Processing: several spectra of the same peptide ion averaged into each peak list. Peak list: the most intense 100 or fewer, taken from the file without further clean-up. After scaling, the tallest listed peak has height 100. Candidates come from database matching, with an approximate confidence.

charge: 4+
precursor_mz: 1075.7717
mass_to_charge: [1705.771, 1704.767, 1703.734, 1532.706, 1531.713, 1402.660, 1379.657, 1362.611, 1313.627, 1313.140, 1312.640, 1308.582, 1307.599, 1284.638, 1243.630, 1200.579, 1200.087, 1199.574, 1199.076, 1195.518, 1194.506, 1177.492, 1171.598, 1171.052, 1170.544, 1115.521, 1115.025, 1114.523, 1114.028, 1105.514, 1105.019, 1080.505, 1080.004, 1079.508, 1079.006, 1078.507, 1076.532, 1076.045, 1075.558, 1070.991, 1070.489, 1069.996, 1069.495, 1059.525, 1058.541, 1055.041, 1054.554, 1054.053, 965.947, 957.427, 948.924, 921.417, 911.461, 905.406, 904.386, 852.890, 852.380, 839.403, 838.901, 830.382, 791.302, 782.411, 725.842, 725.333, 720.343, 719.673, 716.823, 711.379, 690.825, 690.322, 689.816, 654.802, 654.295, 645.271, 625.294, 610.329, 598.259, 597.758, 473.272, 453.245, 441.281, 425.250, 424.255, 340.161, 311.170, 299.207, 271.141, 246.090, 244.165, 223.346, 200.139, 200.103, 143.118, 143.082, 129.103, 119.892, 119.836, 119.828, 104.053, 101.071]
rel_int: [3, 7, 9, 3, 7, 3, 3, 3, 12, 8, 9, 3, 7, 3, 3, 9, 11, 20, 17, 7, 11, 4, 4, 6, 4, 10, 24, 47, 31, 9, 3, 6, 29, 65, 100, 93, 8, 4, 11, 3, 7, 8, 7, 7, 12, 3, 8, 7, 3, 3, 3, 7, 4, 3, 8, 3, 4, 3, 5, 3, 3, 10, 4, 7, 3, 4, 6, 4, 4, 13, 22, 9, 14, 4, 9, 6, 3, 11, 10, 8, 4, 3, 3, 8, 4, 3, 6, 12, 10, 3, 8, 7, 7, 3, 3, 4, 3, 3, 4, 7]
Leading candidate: MNLNGDYISDALAAQVGGIGIAPGANIGDEC(+57.02)ALFEATHGTAPK
Confidence in the match: 0.99
Close rivals: none found
PTMs: carbamidomethylation on C31
Molecular formula: C185H291N51O63S2
Calculated monoisotopic mass: 4299.0576 Da
Matched intensity: 75%
From protein: Isocitrate dehydrogenase [NADP] (icd, P08200)
Residues: 302-344
Assigned peaks:
- y2, 244.165
- y5, 473.272
- y6, 610.329
- y7, 711.379
- y8, 782.411
- y9, 911.461
- y10, 1058.541
- y11, 1171.598
- y13, 1402.660
- y14, 1531.713
- y16, 1703.734
- y16²⁺, 852.380
- y18²⁺, 965.947
- y21²⁺, 1078.507
- y22²⁺, 1114.028
- y23²⁺, 1170.544
- y24²⁺, 1199.076
- y27²⁺, 1312.640
- b2, 246.090
- b6, 645.271
- b8, 921.417
- b11, 1194.506
- b12, 1307.599
- y1-H2O, 129.103
- y18-NH3²⁺, 957.427
- y21-H2O²⁺, 1069.495
- y22-H2O²⁺, 1105.019
- y22-NH3²⁺, 1105.514
- b7-NH3, 791.302
- b8-NH3, 904.386
- b11-NH3, 1177.492
- int. AA, 143.082
- int. AQ, 200.103
- int. AAQ, 271.141
- int. PGAN, 340.161
- int. PGANI, 453.245
- imm(Q), 101.071
- imm(M), 104.053
- y16²⁺ isotope, 852.890
- y21-H2O²⁺ isotope, 1069.996
- y21-H2O²⁺ 2nd isotope, 1070.489
- y21-H2O²⁺ 3rd isotope, 1070.991
- y21²⁺ isotope, 1079.006
- y21²⁺ 2nd isotope, 1079.508
- y21²⁺ 3rd isotope, 1080.004
- y22²⁺ isotope, 1114.523
- y22²⁺ 2nd isotope, 1115.025
- y22²⁺ 3rd isotope, 1115.521
- y23²⁺ isotope, 1171.052
- b11 isotope, 1195.518
- y24²⁺ isotope, 1199.574
- y24²⁺ 2nd isotope, 1200.087
- y24²⁺ 3rd isotope, 1200.579
- b12 isotope, 1308.582
- y27²⁺ isotope, 1313.140
- y27²⁺ 2nd isotope, 1313.627
- y14 isotope, 1532.706

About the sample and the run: In terms of species, the sample is from Escherichia coli. Method used for fragmentation: HCD.